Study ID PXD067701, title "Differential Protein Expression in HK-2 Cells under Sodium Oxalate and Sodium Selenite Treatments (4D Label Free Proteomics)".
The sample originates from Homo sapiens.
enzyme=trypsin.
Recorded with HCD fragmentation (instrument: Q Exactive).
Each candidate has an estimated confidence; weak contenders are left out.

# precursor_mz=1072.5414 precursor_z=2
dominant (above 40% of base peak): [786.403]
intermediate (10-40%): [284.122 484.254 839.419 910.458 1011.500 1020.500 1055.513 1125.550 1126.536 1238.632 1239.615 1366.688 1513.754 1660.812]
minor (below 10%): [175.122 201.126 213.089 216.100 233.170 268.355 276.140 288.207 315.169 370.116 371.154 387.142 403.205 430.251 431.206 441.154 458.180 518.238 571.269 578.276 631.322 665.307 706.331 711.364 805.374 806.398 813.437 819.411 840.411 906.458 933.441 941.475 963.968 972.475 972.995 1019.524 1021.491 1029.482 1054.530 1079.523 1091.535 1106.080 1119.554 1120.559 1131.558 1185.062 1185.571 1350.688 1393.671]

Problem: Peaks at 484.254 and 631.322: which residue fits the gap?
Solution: That is a gap of 147.068, so it matches phenylalanine (F) (residue mass 147.068).

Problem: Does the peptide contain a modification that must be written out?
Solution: No, none.

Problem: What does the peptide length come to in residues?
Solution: A total of 19 residues.

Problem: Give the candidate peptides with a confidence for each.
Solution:
* ISPDAFFQINTAGAEMLYR - 99%

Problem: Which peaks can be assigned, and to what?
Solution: 1125.550 y10 | 1513.754 y13 | 1238.632 y11 | 1366.688 y12 | 839.419 y7 | 1011.500 y9 | 1660.812 y14 | 910.458 y8 | 484.254 b5 | 1019.524 b9 | 175.122 y1 | 972.475 y17²⁺ | 906.458 b8 | 711.364 y5 | 631.322 b6 | 201.126 b2 | 963.968 y17-NH3²⁺

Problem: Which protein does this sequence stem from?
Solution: tRNA (uracil-5-)-methyltransferase homolog B (TRMT2B, Q96GJ1), residues 316 to 334.

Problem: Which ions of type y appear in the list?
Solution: y1, y5, y7, y8, y9, y10, y11, y12, y13, y14 and y17.

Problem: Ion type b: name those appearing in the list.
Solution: b2, b5, b6, b8 and b9.

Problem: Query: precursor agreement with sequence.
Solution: The error is +12.8 ppm, given a calculated m/z of 1072.5277.